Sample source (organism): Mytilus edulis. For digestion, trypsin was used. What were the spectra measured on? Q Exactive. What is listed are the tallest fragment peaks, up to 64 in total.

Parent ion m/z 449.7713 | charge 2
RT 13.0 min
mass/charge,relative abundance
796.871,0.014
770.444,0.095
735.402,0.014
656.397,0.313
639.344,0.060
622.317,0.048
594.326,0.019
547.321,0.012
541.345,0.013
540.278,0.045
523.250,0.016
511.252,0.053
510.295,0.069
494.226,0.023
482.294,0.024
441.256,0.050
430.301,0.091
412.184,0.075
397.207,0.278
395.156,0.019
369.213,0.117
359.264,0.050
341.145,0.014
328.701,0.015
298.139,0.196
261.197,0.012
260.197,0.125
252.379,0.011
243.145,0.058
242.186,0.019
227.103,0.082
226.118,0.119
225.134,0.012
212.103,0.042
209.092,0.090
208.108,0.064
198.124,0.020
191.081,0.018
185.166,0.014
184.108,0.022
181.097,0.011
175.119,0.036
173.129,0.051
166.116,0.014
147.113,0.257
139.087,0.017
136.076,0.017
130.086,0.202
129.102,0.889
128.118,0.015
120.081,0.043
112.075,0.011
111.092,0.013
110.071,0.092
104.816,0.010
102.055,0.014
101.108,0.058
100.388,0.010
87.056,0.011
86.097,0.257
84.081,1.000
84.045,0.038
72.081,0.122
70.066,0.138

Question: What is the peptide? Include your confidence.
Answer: KNPEAVIK
Estimated confidence: 0.99

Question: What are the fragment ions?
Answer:
70.066  immonium P
72.081  immonium V
84.045  immonium E-H2O
84.081  immonium K-NH3
86.097  immonium L/I
87.056  immonium N
101.108  a1
102.055  immonium E
129.102  y1-H2O
130.086  y1-NH3
147.113  y1
225.134  b2-H2O
226.118  b2-NH3
242.186  y2-H2O
243.145  b2
260.197  y2
298.139  internal-PEA
328.701  y6^2
341.145  internal-NPE
359.264  y3
397.207  internal-PEAV
412.184  internal-NPEA
430.301  y4
441.256  parent-NH3^2
510.295  internal-PEAVI
523.250  b5-NH3
540.278  b5
622.317  b6-NH3
639.344  b6
656.397  y6
735.402  b7-NH3
770.444  y7

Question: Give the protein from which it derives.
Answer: non-specific serine/threonine protein kinase (MEDL_66138, A0A8S3VER9), residues 77 to 84; number of other genes with the same peptide: 1.

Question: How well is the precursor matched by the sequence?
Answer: Theoretical m/z = 449.7715, thus error = -0.4 ppm.